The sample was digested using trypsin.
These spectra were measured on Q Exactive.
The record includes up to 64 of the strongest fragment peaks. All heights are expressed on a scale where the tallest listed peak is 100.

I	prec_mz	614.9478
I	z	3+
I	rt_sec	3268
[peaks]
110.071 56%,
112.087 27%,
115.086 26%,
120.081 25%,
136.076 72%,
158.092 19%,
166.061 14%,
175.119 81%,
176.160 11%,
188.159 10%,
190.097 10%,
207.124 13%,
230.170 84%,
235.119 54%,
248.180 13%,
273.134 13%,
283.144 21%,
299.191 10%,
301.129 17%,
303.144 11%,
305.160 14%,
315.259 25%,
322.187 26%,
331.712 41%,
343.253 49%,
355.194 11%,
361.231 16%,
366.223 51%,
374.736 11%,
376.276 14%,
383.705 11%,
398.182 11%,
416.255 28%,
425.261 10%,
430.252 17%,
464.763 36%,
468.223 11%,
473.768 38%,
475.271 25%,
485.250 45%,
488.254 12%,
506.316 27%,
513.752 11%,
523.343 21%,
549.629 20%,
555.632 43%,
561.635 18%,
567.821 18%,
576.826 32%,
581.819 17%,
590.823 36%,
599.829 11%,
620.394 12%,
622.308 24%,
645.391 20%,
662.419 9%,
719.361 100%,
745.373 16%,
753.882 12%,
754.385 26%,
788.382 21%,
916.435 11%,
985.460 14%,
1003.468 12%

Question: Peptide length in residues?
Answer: 11 residues.

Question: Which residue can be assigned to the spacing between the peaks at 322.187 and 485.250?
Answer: The residue mass of tyrosine (Y) is 163.063, which matches the gap of 163.063.

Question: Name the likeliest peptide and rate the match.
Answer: [+229.1629]-IYRS[+79.9663]QS[+79.9663]PHYFR 99%

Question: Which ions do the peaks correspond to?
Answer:
175.12 y1
322.19 y2
485.25 y3
622.31 y4
719.36 y5
343.25 b1
506.32 b2
662.42 b3
331.71 b3^2+
158.09 y1-17
305.16 y2-17
468.22 y3-17
303.14 y4-17^2+
788.38 y6-98
916.44 y7-98
645.39 b3-17
366.22 b4-98^2+
430.25 b5-98^2+
513.75 b6-98^2+
315.26 a1
207.12 internal PH-28
235.12 internal PH
273.13 internal HY-28
301.13 internal HY
398.18 internal PHY
110.07 imm H
112.09 imm R-17
120.08 imm F
136.08 imm Y
230.17 tag ion

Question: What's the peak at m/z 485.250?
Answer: m/z 485.250 is due to y3, that is, the last 3 residues (YFR), charge 1+.

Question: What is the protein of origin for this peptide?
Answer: G patch domain-containing protein 8 (GPATCH8, Q9UKJ3), residues 1030 to 1040.

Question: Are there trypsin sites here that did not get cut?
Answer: Missed sites: 1, after R3.

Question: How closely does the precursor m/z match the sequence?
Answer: theoretical_mz=614.9479; error=-0.1 ppm.